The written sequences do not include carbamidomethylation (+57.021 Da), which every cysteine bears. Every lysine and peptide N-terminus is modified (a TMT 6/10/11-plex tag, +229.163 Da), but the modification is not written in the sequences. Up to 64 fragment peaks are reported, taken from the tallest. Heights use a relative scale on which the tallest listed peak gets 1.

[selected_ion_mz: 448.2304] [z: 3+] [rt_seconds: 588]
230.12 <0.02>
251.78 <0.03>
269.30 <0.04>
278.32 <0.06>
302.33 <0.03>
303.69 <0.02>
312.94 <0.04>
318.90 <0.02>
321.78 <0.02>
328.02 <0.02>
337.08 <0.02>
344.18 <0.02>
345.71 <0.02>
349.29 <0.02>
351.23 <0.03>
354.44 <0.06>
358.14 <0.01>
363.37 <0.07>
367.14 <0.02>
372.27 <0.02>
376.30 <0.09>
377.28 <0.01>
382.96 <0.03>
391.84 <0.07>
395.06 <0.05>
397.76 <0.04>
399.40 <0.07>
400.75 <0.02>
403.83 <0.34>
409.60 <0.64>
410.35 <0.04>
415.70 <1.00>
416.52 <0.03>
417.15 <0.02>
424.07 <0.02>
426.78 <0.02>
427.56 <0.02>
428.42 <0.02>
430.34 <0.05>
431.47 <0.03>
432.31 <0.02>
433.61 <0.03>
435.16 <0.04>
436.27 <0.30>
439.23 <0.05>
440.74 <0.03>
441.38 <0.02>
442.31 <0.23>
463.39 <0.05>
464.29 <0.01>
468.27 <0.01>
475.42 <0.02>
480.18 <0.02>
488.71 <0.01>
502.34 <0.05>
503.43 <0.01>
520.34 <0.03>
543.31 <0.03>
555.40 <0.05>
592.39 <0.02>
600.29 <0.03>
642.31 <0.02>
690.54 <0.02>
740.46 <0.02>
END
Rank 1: HTSST(ph)GSK
Confidence: 0.60
Close rivals: HTSSTGS(ph)K (0.35)
These differ only in where the modification sits.
Taxon: Mus musculus
Neutral mass: 1341.669 Da
Annotation (first sequence): 363.37 [b(5)-98(2+)] | 367.14 [b(1)] | 376.30 [y(1)] | 377.28 [y(1) M+1] | 391.84 [b(6)-98(2+)] | 415.70 [p-98(3+)] | 442.31 [p-18(3+)] | 463.39 [y(2)] | 464.29 [y(2) M+1] | 520.34 [y(3)] | 555.40 [b(3)] | 642.31 [b(4)]

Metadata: The sample was obtained from Mus musculus. Recorded for this sample: material: striatum; treatment: L-DOPA; extract: phosphopeptide enrichment (Fe-NTA). Digestion protease: trypsin. Data were collected with CID fragmentation on Orbitrap Fusion. Expect fragment mass errors of up to 0.5 m/z.